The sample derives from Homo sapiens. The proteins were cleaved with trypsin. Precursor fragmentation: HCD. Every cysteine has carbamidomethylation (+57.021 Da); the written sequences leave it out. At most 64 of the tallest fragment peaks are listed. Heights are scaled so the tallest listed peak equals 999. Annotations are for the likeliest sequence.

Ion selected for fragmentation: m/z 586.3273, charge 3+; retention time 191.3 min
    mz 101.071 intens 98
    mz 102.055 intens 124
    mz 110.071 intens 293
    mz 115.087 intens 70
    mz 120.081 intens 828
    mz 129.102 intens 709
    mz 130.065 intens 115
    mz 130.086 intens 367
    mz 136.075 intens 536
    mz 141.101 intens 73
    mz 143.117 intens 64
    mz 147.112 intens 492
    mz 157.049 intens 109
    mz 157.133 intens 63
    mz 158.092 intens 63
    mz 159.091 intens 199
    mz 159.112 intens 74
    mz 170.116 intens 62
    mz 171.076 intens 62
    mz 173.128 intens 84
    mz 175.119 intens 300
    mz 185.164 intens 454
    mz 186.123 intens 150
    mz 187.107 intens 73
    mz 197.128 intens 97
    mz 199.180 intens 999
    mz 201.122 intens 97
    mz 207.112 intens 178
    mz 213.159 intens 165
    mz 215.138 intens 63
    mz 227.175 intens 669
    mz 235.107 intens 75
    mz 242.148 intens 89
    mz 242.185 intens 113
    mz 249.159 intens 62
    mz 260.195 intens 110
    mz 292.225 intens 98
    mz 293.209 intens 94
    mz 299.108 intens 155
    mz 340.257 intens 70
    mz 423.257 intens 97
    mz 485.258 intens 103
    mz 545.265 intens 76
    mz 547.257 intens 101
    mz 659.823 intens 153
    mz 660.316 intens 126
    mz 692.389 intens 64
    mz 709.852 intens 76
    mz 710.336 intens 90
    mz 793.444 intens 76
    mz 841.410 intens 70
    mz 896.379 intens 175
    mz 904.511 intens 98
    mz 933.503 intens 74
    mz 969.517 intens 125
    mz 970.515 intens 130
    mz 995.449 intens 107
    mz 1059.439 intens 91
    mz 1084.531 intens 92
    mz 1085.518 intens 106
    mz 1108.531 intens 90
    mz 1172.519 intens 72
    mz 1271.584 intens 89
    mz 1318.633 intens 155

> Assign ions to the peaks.
- 147.112: y1 +K
- 260.195: y2 +L
- 423.257: y3 +Y
- 969.517: y8
- 485.258: y8++
- 1084.531: y9 +D
- 1318.633: y11 +SF
- 659.823: y11++
- 227.175: b2 +LL
- 340.257: b3 +L
- 129.102: y1-H2O
- 130.086: y1-NH3
- 242.185: y2-H2O
- 199.180: a2
- 159.112: internal VS-CO
- 185.164: internal LV-CO
- 187.107: internal VS
- 207.112: internal SF-CO
- 213.159: internal LV
- 235.107: internal SF
- 120.081: F immonium
- 136.075: Y immonium
- 970.515: y8 isotope

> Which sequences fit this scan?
{"LLLVSFDGFRADYLK": "confident"}

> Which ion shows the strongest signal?
Identity of m/z 199.180: a2 - the first 2 residues (LL), charge 1+, minus CO.

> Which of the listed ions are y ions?
y1, y2, y3, y8, y9 and y11.

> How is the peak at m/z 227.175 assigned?
m/z 227.175: b2, the first 2 residues (LL), charge 1+.